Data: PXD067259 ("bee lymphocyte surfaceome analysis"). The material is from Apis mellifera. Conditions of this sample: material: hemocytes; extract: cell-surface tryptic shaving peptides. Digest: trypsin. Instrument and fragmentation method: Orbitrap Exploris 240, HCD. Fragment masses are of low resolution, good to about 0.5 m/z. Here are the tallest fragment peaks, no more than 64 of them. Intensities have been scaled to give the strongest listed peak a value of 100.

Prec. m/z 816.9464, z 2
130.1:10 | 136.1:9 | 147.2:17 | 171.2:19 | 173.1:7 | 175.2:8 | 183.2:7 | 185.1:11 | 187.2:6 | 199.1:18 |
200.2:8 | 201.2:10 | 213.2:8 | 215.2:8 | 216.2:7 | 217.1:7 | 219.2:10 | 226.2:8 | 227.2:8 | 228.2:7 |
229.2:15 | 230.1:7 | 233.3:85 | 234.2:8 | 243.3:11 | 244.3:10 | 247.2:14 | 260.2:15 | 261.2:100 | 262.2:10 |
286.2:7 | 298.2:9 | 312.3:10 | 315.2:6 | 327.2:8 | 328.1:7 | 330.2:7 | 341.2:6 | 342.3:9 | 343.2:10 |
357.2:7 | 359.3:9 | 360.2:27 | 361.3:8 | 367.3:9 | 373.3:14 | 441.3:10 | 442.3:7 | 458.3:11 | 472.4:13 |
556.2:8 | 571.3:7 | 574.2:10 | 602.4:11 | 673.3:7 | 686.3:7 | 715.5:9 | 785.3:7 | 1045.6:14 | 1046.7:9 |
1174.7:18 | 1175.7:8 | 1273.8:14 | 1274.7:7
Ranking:
#1 IFVVESQDNEVLIK - 99%
Chemical formula: C74H121N17O24
Precursor mass error: +0.7 ppm
Intensity explained: 52%
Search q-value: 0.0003
Peak labels: 147.2 y1, 260.2 y2, 373.3 y3, 472.4 y4, 715.5 y6, 1045.6 y9, 1174.7 y10, 1273.8 y11, 261.2 b2, 360.2 b3, 130.1 y1-NH3, 342.3 b3-H2O, 343.2 b3-NH3, 441.3 b4-H2O, 785.3 b7-H2O, 233.3 a2, 243.3 y2-NH3 or b2-H2O, 361.3 b3 M+1, 1046.7 y9 M+1, 1175.7 y10 M+1, 1274.7 y11 M+1